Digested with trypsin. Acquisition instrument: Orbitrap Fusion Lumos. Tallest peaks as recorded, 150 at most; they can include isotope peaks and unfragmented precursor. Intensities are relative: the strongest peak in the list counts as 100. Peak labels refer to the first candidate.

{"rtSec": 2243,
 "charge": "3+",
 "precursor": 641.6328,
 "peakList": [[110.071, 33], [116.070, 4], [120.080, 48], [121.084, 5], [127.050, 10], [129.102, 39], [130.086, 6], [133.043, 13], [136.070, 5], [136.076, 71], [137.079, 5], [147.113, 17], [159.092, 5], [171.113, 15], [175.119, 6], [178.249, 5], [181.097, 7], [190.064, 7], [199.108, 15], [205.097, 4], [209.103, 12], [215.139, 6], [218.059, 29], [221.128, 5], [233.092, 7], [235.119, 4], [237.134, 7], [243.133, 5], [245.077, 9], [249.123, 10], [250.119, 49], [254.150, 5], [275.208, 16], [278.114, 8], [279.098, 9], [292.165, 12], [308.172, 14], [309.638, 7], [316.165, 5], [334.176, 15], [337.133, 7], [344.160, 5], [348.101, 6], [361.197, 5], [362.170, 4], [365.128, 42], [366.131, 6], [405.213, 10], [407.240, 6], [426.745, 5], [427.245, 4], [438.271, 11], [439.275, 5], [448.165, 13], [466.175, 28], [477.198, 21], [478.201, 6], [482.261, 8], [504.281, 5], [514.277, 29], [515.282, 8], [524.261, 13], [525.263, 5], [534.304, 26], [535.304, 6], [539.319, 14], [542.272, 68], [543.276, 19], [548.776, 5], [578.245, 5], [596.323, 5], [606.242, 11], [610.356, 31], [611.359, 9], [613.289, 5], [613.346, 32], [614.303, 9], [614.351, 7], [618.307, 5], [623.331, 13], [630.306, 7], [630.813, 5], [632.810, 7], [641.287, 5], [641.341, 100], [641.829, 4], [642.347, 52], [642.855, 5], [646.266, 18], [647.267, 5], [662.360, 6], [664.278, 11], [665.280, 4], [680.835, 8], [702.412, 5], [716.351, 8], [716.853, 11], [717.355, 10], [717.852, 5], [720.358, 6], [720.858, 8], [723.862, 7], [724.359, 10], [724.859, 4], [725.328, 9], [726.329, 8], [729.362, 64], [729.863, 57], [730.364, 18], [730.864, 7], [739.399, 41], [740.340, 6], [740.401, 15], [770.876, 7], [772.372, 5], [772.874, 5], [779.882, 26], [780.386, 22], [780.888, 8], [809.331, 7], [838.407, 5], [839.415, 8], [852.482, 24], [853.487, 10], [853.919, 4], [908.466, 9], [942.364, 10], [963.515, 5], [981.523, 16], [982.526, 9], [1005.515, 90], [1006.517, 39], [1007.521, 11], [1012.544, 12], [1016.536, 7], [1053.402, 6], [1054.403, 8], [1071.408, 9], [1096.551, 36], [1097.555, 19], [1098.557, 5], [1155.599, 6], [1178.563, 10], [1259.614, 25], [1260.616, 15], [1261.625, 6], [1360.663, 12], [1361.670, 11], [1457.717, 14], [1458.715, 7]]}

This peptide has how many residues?
Length: 16 residues.

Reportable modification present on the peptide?
Modified: yes (carbamidomethylation on C1).

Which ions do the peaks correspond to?
147.113 is y1 | 275.208 is y2 | 438.271 is y3 | 539.319 is y4 | 610.356 is y5 | 739.399 is y6 | 852.482 is y7 | 426.745 is y7++ | 981.523 is y8 | 1096.551 is y9 | 548.776 is y9++ | 1259.614 is y10 | 630.306 is y10++ | 1360.663 is y11 | 680.835 is y11++ | 1457.717 is y12 | 729.362 is y12++ | 779.882 is y13++ | 218.059 is b2 | 365.128 is b3 | 466.175 is b4 | 664.278 is b6 | 942.364 is b8 | 1071.408 is b9 | 129.102 is y1-H2O | 130.086 is y1-NH3 | 361.197 is y6-H2O++ | 963.515 is y8-H2O | 482.261 is y8-H2O++ | 720.358 is y12-H2O++ | 770.876 is y13-H2O++ | 448.165 is b4-H2O | 646.266 is b6-H2O | 809.331 is b7-H2O | 1053.402 is b9-H2O | 133.043 is a1 | 190.064 is a2 | 337.133 is a3 | 171.113 is int(TP-CO) | 181.097 is int(TP-H2O) | 199.108 is int(TP) | 205.097 is int(GF) | 215.139 is int(EL-CO) | 221.128 is int(FT-CO) | 243.133 is int(EL) | 245.077 is int(DE) | 249.123 is int(FT) | 279.098 is int(YD) | 292.165 is int(YK) | 344.160 is int(PTY-H2O) | 362.170 is int(PTY) | 477.198 is int(PTYD) | 606.242 is int(PTYDE) | 120.080 is Imm-F | 136.076 is Imm-Y | 121.084 is Imm-F 13C | 137.079 is Imm-Y 13C | 366.131 is b3 13C | 427.245 is y7++ 13C | 439.275 is y3 13C | 478.201 is int(PTYD) 13C | 611.359 is y5 13C | 630.813 is y10++ 13C | 647.267 is b6-H2O 13C | 665.280 is b6 13C | 720.858 is y12-H2O++ 13C | 729.863 is y12++ 13C | 730.364 is y12++ 13C2 | 730.864 is y12++ 13C3 | 740.401 is y6 13C | 780.386 is y13++ 13C | 780.888 is y13++ 13C2 | 853.487 is y7 13C | 982.526 is y8 13C | 1097.555 is y9 13C | 1098.557 is y9 13C2 | 1260.616 is y10 13C | 1261.625 is y10 13C2 | 1361.670 is y11 13C | 1458.715 is y12 13C

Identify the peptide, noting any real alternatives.
1. C(cam)GFTPTYDELEATYKK (prob. 0.99)

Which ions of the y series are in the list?
y1, y2, y3, y4, y5, y6, y7, y8, y9, y10, y11, y12 and y13.